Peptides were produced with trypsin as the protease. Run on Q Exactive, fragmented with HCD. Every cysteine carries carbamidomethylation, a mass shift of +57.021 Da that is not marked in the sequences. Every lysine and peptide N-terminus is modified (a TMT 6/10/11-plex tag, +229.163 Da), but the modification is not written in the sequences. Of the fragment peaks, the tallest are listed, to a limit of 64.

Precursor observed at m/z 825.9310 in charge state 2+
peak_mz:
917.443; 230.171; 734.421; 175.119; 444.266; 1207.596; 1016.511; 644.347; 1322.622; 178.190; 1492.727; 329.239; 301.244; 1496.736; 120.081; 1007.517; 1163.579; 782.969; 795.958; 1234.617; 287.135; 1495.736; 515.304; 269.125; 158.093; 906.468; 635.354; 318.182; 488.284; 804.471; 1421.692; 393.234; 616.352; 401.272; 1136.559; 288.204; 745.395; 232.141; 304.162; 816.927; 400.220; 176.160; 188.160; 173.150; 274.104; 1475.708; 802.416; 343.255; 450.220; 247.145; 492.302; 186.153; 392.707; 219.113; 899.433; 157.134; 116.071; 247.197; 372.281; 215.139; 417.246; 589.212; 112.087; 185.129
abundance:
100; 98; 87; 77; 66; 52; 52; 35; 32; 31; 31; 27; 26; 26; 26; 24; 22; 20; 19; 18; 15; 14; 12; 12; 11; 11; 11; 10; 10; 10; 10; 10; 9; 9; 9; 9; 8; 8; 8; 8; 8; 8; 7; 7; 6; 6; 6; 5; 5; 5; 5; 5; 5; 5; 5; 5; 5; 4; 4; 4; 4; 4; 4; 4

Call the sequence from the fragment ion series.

Precursor m/z 825.9310 at 2+ works out to 1649.847 Da neutral mass.

y series, C-terminal end first, starting from the mass of water plus a proton (19.018):
y1 175.119: +156.101 = R
y2 304.162: +129.043 = E
y3 417.246: +113.084 = L/I
y4 488.284: +71.038 = A
y5 635.354: +147.070 = F
y6 734.421: +99.067 = V
y8 906.468: +172.047 = a gap, perhaps D + G
y9 1007.517: +101.049 = T
y10 1136.559: +129.042 = E
y11 1207.596: +71.037 = A
y12 1322.622: +115.026 = D
What is left from the last y ion to MH+: 328.23 = V with the terminal +229.16

Reading from the N-terminal end, the b series starts at a proton (1.007):
b1 329.239: +328.232 = V with the terminal +229.16
b2 444.266: +115.027 = D
b3 515.304: +71.038 = A
b4 644.347: +129.043 = E
b5 745.395: +101.048 = T
b6 802.416: +57.021 = G
b7 917.443: +115.027 = D
b8 1016.511: +99.068 = V
b9 1163.579: +147.068 = F
b10 1234.617: +71.038 = A
The gap from the last b ion to the whole peptide (MH+, less water) is 398.23, which corresponds to a gap, not read here

Sequence matched: VDAETGDVFAIER (theoretical mass 1649.846 Da). Note that the steps do not separate L from I.

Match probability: 99%
Assigned peaks:
917.44 → b7
230.17 → tag ion
734.42 → y6
175.12 → y1
444.27 → b2
1207.60 → y11
1016.51 → b8
644.35 → b4
1322.62 → y12
329.24 → b1
301.24 → a1
120.08 → imm(F)
1007.52 → y9
1163.58 → b9
1234.62 → b10
287.14 → y2-NH3
515.30 → b3
158.09 → y1-NH3
906.47 → y8
635.35 → y5
318.18 → int(VFA)
488.28 → y4
616.35 → a4
1136.56 → y10
745.40 → b5
304.16 → y2
816.93 → precursor-H2O++
400.22 → y3-NH3
274.10 → int(TGD)
802.42 → b6
247.15 → int(VF)
219.11 → int(FA)
899.43 → b7-H2O
157.13 → int(AI-CO)
417.25 → y3
112.09 → imm(R-NH3)
185.13 → int(AI)